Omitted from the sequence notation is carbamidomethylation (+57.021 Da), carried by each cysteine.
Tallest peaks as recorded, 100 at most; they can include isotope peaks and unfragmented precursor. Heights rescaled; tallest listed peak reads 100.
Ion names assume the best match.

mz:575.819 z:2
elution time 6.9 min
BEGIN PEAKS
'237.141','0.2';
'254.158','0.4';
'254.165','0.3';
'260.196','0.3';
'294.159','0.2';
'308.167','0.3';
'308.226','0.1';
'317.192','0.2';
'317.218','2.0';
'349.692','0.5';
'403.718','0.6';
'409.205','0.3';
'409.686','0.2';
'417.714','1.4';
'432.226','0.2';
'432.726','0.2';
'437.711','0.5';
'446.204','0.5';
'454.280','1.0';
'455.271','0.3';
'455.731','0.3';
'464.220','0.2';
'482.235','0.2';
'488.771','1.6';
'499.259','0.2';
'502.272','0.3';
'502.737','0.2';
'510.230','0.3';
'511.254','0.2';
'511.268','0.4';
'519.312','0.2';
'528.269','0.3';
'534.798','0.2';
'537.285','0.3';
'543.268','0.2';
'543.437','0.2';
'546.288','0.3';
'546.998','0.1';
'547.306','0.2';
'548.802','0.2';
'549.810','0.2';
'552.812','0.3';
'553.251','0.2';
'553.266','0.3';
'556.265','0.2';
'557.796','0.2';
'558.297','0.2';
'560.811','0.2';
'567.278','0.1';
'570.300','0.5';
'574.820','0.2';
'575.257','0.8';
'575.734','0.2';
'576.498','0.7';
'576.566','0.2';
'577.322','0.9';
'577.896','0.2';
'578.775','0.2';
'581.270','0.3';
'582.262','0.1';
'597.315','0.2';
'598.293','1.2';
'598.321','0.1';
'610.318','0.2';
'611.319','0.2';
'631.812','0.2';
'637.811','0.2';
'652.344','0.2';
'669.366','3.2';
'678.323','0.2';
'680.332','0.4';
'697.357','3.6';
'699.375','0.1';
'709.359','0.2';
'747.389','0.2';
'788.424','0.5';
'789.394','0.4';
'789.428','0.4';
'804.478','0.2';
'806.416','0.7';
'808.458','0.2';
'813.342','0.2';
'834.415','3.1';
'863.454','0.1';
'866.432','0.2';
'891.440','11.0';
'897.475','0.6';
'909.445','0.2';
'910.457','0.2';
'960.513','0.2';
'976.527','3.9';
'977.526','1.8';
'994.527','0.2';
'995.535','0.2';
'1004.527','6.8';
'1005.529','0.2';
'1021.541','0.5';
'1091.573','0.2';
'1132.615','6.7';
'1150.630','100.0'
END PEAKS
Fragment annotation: 254.158 b2 | 260.196 y2 | 294.159 b3-NH3 | 317.218 y3 | 409.205 b8-NH3++ | 417.714 b8++ | 437.711 b9-NH3++ | 454.280 y4 | 510.230 b5-NH3 | 570.300 a6 | 581.270 b6-NH3 | 598.293 b6 | 669.366 a7 | 680.332 b7-NH3 | 697.357 b7 | 834.415 b8 | 891.440 b9 | 897.475 y9 | 976.527 y10-H2O | 977.526 y10-H2O 13C | 994.527 y10 | 995.535 y10 13C | 1004.527 b10 | 1005.529 b10 13C | 1150.630 precursor
Proposed peptide: RPGSEAVHGIK
Estimated confidence: very high, 99%
Other possibilities: none close
Theoretical neutral mass: 1149.6255 Da | Share of listed intensity explained: 84% | Bonds covered: 7 of 10 | From protein: Meso-diaminopimelate D-dehydrogenase (Amuc_0581, B2UPE1) | Protein positions: 34-44 | Taxon: Akkermansia muciniphila | Observed mass: 1149.623 Da

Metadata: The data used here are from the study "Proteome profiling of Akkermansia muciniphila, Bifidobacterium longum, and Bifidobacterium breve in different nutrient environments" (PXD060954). Biological source: Akkermansia muciniphila ATCC BAA-835. Sample details: strain: ATCC BAA-835; treatment: monoculture; medium: BHI base medium; material: cell pellet; time: 24 h. The peptides result from digestion with trypsin. Acquisition was done on timsTOF Pro.